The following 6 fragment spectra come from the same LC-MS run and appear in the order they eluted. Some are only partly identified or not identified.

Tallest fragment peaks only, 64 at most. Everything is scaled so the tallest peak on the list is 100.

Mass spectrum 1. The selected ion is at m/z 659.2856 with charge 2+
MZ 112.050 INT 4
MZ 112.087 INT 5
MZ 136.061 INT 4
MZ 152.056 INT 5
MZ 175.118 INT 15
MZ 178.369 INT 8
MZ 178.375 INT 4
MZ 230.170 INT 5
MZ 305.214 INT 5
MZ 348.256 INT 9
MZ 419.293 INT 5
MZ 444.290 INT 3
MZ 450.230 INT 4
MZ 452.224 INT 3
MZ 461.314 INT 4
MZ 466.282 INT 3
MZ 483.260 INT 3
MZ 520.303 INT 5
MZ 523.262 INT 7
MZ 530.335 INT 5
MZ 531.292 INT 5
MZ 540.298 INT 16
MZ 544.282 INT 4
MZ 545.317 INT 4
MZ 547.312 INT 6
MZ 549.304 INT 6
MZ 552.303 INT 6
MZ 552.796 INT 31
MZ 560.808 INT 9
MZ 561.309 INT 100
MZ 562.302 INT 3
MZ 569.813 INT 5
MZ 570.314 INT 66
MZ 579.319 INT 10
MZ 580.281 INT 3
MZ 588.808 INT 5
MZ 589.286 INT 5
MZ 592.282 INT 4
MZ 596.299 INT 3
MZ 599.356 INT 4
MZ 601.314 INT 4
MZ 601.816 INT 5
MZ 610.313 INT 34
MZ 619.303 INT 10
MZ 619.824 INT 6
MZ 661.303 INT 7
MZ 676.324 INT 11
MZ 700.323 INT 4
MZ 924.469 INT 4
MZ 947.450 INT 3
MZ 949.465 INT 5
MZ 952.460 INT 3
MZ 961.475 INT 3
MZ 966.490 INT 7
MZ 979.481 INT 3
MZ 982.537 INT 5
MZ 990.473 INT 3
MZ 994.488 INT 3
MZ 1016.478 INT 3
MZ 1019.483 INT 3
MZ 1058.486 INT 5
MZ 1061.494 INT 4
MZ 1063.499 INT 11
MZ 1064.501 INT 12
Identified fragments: 610.313: b2-H2O, 175.118: y1, 523.262: y4, 530.335: b2-H3PO4, 112.087: R-NH3 immonium, 305.214: cleaved tag, 592.282: y5-H3PO4, 461.314: b1, 452.224: y3
First choice: [+304.2071]-RS[+79.9663]S[+79.9663]ANYR, probability 0.90
Explained intensity: 15%

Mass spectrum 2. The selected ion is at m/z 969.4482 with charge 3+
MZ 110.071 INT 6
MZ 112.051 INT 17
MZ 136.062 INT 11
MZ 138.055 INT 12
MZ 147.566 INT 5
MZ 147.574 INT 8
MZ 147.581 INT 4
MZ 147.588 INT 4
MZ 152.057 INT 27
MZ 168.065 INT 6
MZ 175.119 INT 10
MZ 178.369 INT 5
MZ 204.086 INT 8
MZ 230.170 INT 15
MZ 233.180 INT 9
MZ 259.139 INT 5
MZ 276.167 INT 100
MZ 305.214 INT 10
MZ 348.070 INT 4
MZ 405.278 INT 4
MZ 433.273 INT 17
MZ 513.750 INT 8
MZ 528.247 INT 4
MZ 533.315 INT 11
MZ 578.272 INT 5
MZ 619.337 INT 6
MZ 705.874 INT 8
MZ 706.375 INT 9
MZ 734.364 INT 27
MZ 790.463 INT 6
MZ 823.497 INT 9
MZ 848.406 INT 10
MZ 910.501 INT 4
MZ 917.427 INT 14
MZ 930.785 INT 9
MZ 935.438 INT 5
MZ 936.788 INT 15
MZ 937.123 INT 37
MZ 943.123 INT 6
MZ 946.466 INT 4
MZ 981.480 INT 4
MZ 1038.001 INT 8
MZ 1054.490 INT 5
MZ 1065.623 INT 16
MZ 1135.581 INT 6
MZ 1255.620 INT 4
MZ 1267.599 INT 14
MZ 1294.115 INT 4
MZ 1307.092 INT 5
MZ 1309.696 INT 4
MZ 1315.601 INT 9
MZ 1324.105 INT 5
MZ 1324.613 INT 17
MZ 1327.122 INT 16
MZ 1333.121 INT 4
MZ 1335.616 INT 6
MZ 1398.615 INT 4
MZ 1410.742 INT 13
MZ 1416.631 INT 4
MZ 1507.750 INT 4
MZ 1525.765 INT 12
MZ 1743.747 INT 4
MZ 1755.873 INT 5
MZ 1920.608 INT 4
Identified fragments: 276.167: y2, 937.123: prec-H3PO4(3+) iso1, 734.364: b4, 433.273: b1, 1065.623: y6, 936.788: prec-H3PO4(3+), 917.427: b6-H3PO4, 1410.742: y9, 1525.765: y10, 533.315: y6(2+), 848.406: b5, 175.119: y1, 305.214: cleaved tag, 706.375: y9(2+) iso1, 823.497: y4, 705.874: y9(2+), 1038.001: y15-H3PO4(2+), 110.071: H immonium, 619.337: b3, 790.463: DLEK[+304.2071] internal, 1307.092: b17-H2O(2+), 259.139: y2-NH3, 578.272: b8-H3PO4(2+), 1054.490: b7-H3PO4, 946.466: y13(2+), 1743.747: b13-H3PO4, 1398.615: b10-H3PO4, 405.278: a1, 1309.696: y8, 1507.750: y10-H2O
First choice: [+304.2071]-QGEDNS[+79.9663]HTQDTEDLEK[+304.2071]DTR, probability 0.80; [+304.2071]-QGEDNSHT[+79.9663]QDTEDLEK[+304.2071]DTR, probability 0.15
These differ only in where the modification sits.

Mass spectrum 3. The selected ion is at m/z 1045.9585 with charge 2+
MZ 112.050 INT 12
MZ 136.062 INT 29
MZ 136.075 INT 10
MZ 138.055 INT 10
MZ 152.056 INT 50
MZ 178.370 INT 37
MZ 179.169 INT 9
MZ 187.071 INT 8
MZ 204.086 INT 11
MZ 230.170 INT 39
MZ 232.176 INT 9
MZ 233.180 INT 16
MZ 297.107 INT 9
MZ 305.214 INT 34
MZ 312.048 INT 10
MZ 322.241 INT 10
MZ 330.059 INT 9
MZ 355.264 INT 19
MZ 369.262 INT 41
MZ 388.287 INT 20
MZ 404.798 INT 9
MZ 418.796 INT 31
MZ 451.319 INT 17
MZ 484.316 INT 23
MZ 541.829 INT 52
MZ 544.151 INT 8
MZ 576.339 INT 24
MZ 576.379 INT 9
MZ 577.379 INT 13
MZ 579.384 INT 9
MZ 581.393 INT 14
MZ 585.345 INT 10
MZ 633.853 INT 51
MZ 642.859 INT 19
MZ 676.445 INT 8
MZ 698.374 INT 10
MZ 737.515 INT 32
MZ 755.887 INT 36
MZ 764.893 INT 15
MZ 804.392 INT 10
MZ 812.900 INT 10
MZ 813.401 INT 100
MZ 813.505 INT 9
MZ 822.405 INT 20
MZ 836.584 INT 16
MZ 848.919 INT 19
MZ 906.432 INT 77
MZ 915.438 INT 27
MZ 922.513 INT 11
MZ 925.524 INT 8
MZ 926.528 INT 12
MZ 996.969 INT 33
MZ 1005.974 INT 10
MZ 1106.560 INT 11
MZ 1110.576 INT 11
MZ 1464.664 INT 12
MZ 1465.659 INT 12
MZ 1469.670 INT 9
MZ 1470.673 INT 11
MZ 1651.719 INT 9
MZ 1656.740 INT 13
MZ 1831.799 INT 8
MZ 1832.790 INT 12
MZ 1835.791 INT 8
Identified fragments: 813.401: b9-H3PO4(2+), 906.432: b11-H3PO4(2+), 633.853: b6-H3PO4(2+), 755.887: b8-H3PO4(2+), 305.214: cleaved tag, 996.969: prec-H3PO4(2+), 737.515: b1, 848.919: b10-H3PO4(2+), 836.584: b2, 698.374: b7-H3PO4(2+), 136.075: Y immonium, 297.107: y2
First choice: [+304.2071]-K[+304.2071]VMDS[+79.9663]DEDDADY, probability 0.90; [+304.2071]-K[+304.2071]VMDSDEDDADY[+79.9663], probability 0.05
These differ only in where the modification sits.
Explained intensity: 34%

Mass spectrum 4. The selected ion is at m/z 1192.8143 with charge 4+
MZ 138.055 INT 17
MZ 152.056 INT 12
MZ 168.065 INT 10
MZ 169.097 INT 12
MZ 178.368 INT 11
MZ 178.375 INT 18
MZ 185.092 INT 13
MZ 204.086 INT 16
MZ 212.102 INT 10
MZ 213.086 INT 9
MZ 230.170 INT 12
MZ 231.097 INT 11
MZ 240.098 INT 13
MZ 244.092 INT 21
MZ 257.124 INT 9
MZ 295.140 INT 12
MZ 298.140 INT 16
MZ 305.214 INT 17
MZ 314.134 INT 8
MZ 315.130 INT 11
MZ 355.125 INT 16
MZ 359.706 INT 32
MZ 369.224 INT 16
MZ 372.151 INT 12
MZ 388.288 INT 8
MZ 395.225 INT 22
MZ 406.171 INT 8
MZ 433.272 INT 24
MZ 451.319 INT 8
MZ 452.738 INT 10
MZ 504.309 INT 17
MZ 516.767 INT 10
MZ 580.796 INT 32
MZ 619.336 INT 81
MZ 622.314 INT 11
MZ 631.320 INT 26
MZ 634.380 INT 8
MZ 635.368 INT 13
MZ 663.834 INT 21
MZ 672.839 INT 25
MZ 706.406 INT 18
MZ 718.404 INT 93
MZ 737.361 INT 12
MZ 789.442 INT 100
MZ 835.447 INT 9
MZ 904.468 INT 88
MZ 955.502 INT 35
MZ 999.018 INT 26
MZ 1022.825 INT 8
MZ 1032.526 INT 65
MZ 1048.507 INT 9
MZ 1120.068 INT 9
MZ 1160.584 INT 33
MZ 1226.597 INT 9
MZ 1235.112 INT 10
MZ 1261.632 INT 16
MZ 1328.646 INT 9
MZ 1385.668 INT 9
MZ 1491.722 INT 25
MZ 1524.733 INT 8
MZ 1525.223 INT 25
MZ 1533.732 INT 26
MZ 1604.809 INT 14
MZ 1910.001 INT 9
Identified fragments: 789.442: b5, 718.404: b4, 904.468: b6, 619.336: b3, 1032.526: b7, 955.502: y12-H3PO4(2+), 1160.584: b8, 999.018: y13-H3PO4(2+), 1533.732: y23-H3PO4(2+), 1491.722: b11, 433.272: b1, 244.092: DQ internal, 706.406: y4-H3PO4, 504.309: b2, 305.214: cleaved tag, 298.140: PAE internal, 1261.632: b9, 1604.809: b12, 635.368: y3-H3PO4, 185.092: SP internal, 372.151: DQQ internal, 169.097: PA internal, 231.097: TE internal, 315.130: ADQ internal, 1235.112: y17-H3PO4(2+), 1910.001: y12-H3PO4, 1120.068: y15-H3PO4(2+), 213.086: TE-H2O internal, 835.447: y5-H3PO4, 257.124: QQ internal, 634.380: y6-H3PO4(2+)
First choice: [+304.2071]-QADVADQQTTELPAENGETENQSPASEEEK[+304.2071]EAK[+304.2071]S[+79.9663]D, probability 0.99
Explained intensity: 64%

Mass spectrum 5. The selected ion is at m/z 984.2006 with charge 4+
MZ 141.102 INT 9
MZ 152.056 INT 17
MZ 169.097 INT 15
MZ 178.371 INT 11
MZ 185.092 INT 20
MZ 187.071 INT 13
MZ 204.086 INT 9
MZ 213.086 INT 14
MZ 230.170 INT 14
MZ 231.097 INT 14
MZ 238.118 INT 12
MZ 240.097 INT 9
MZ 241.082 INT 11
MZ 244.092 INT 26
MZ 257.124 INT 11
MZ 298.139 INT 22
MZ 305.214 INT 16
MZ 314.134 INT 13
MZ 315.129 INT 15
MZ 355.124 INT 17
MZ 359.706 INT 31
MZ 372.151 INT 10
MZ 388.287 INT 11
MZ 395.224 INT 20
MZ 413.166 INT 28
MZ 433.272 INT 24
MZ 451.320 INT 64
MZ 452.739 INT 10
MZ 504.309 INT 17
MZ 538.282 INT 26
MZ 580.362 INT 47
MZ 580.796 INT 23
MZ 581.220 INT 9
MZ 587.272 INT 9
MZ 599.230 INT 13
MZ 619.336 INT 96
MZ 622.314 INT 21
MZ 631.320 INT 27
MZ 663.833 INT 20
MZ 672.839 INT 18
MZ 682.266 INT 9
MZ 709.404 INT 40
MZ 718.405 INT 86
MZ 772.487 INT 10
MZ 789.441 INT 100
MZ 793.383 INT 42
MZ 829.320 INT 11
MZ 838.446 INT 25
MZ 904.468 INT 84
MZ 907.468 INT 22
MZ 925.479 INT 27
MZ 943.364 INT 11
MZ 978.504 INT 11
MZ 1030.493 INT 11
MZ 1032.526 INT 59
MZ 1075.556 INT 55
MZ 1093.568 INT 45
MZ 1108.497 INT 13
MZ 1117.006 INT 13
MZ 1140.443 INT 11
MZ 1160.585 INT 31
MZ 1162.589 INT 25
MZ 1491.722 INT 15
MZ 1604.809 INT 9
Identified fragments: 789.441: b5, 619.336: b3, 718.405: b4, 904.468: b6, 451.320: y1, 1032.526: b7, 1075.556: y7-H3PO4, 580.362: y2, 709.404: y3, 1160.585: b8, 244.092: DQ internal, 538.282: y7-H3PO4(2+), 838.446: y4, 1162.589: y8-H3PO4, 433.272: b1, 907.468: y5-H3PO4, 298.139: PAE internal, 185.092: SP internal, 504.309: b2, 305.214: cleaved tag, 1491.722: b11, 169.097: PA internal, 315.129: ADQ internal, 213.086: TE-H2O internal, 231.097: TE internal, 187.071: AD internal, 257.124: QQ internal, 978.504: y6-H3PO4, 372.151: DQQ internal, 587.272: y7(2+), 1604.809: b12, 141.102: PA-CO internal
First choice: [+304.2071]-QADVADQQTTELPAENGETENQSPAS[+79.9663]EEEK[+304.2071], probability 0.90; [+304.2071]-QADVADQQTTELPAENGETENQS[+79.9663]PASEEEK[+304.2071], probability 0.10
These differ only in where the modification sits.
Explained intensity: 65%

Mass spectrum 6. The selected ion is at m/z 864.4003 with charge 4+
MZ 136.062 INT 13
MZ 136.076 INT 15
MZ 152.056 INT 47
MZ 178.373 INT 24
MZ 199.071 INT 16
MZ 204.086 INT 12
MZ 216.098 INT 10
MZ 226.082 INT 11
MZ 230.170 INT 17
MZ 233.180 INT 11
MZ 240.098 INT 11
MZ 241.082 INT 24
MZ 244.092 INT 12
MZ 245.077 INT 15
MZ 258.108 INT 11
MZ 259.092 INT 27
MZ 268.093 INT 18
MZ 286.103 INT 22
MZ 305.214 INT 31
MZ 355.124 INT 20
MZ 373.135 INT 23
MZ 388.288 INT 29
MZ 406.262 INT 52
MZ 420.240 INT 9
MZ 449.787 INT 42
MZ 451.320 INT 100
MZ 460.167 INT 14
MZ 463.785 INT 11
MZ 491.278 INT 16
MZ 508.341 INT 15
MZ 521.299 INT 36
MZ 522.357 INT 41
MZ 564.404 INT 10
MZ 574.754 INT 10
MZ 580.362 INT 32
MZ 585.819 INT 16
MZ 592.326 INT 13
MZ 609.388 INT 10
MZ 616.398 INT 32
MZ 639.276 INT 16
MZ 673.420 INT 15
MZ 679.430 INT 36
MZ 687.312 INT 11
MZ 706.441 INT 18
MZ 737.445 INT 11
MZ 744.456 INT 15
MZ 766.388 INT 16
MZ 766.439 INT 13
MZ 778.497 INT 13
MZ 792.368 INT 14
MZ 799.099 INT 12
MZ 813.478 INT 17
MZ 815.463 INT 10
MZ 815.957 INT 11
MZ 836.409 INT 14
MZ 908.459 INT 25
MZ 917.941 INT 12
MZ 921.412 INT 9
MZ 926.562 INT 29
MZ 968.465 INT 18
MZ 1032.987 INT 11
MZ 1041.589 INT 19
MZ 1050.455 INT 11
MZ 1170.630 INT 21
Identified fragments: 451.320: y1, 522.357: y2, 305.214: cleaved tag, 908.459: y17(3+), 373.135: b4-H3PO4, 286.103: b3-H3PO4, 968.465: y13(2+), 199.071: b2-H3PO4, 136.076: Y immonium, 460.167: b5-H3PO4, 836.409: y11(2+), 917.941: y12(2+), 737.445: y4, 1032.987: y14(2+)
First choice: [+42.0106]-SS[+79.9663]SSSSSPK[+304.2071]EETYEEDREFESQAK[+304.2071], probability 0.35; [+42.0106]-S[+79.9663]SSSSSSPK[+304.2071]EETYEEDREFESQAK[+304.2071], probability 0.25; [+42.0106]-SSS[+79.9663]SSSSPK[+304.2071]EETYEEDREFESQAK[+304.2071], probability 0.15; [+42.0106]-SSSSSSS[+79.9663]PK[+304.2071]EETYEEDREFESQAK[+304.2071], probability 0.10
These differ only in where the modification sits.

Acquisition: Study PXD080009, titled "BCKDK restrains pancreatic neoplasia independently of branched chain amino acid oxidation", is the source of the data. The sample was sourced from Mus musculus. Mouse pancreas tissue from a KRAS G12D PanIN model was analysed to study the role of BCKDK and BCKDH complex loss in pancreatic neoplasia. Phosphopeptides were enriched and quantified with TMT 16-plex labelling. The sample: material: pancreas tissue; extract: phosphopeptide enrichment (Fe-NTA). Digestion enzyme: trypsin. Acquisition: HCD on Orbitrap Fusion Lumos.